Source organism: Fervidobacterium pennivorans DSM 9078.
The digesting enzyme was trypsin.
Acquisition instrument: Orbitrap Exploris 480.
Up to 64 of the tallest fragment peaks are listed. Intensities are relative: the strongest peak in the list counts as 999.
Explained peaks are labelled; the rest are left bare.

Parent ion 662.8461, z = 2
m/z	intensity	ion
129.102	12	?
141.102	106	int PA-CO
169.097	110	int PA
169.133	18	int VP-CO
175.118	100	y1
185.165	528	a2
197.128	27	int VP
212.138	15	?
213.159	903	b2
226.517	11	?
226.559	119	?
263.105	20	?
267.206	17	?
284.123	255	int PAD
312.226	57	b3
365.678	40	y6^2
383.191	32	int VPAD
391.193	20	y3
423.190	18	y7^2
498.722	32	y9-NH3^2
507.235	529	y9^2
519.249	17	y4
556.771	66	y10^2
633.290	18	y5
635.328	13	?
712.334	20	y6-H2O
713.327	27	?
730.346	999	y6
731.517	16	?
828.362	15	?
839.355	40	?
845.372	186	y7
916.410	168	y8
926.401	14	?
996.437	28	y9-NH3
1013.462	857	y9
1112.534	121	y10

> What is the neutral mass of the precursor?
(m/z − 1.00728) × 2 = 1323.678 Da.

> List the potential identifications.
VIVPADPNQTDR, probability 99%

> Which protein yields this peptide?
Transketolase (Ferpe_1960, H9UER5), residues 441 to 452.

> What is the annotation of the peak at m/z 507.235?
The ion at m/z 507.235 is y9^2, corresponding to the last 9 residues (PADPNQTDR), charge 2+.

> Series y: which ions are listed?
y1, y3, y4, y5, y6, y7, y8, y9 and y10.